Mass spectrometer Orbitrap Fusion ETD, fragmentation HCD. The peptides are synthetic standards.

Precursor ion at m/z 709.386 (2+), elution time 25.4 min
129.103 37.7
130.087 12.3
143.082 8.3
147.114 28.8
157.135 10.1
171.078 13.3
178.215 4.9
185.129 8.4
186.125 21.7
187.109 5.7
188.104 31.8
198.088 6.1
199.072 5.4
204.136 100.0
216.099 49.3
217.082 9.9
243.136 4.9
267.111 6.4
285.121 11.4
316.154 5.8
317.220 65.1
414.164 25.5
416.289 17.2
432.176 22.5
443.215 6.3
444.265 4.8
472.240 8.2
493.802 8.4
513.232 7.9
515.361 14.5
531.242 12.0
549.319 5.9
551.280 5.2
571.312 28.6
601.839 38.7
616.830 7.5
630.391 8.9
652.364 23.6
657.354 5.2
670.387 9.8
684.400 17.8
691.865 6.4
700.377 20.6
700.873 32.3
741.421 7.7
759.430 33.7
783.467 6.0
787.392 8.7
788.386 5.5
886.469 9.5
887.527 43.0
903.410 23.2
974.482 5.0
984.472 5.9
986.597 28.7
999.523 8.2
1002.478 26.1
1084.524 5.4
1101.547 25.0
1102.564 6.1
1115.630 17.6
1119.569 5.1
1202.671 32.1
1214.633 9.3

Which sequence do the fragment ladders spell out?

The precursor m/z of 709.386 at charge 2+ translates to a neutral mass of 1416.757 Da.

Stepping through the y ions from the C-terminus, beginning from water plus a proton (19.018):
y1 147.114: +128.096 = K
y2 204.136: +57.022 = G
y3 317.220: +113.084 = L/I
y4 416.289: +99.069 = V
y5 515.361: +99.072 = V
y6 630.391: +115.030 = D
y7 759.430: +129.039 = E
y8 887.527: +128.097 = K
y9 986.597: +99.070 = V
y10 1115.630: +129.033 = E
y11 1202.671: +87.041 = S
Taking the last y ion from MH+ leaves 215.09 = possibly N + T, or Q + S (order not shown)

Beginning at a proton (1.007), read the b ions from the N-terminus:
b2 216.099: +215.092 = possibly N + T, or Q + S (order not shown)
b4 432.176: +216.077 = possibly D + T, or E + S (order not shown)
b5 531.242: +99.066 = V
b7 788.386: +257.144 = possibly E + K, or R + T (order not shown)
b8 903.410: +115.024 = D
b9 1002.478: +99.068 = V
b10 1101.547: +99.069 = V
b11 1214.633: +113.086 = L/I
Spacing between the final b ion and MH+ minus water: 185.12 = possibly G + K (order not shown)

Sequence with mass gaps: [gap 215.092]SEVKEDVVLGK. Any L could be I.

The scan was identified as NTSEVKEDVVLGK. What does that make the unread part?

215.092 = NT (calculated 215.091)
Total: 1416.746 Da calculated, 1416.757 Da from the precursor.

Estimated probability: 99%
Peaks accounted for: 129.103 -> y1-H2O, 130.087 -> y1-NH3, 147.114 -> y1, 186.125 -> y2-H2O, 187.109 -> y2-NH3, 188.104 -> a2, 198.088 -> b2-H2O, 199.072 -> b2-NH3, 204.136 -> y2, 216.099 -> b2, 217.082 -> SE internal, 285.121 -> b3-H2O, 316.154 -> SEV internal, 317.220 -> y3, 414.164 -> b4-H2O, 416.289 -> y4, 432.176 -> b4, 443.215 -> EDVV internal, 444.265 -> y8^2, 472.240 -> VKED internal, 493.802 -> y9^2, 513.232 -> b5-H2O, 515.361 -> y5, 531.242 -> b5, 549.319 -> y10-H2O^2, 551.280 -> b10^2, 601.839 -> y11^2, 630.391 -> y6, 652.364 -> y12^2, 700.377 -> precursor-H2O^2, 700.873 -> precursor-NH3^2, 741.421 -> y7-H2O, 759.430 -> y7, 788.386 -> b7, 887.527 -> y8, 903.410 -> b8, 974.482 -> a9, 984.472 -> b9-H2O, 986.597 -> y9, 1002.478 -> b9, 1084.524 -> b10-NH3, 1101.547 -> b10, 1102.564 -> b10 isotope, 1115.630 -> y10, 1202.671 -> y11, 1214.633 -> b11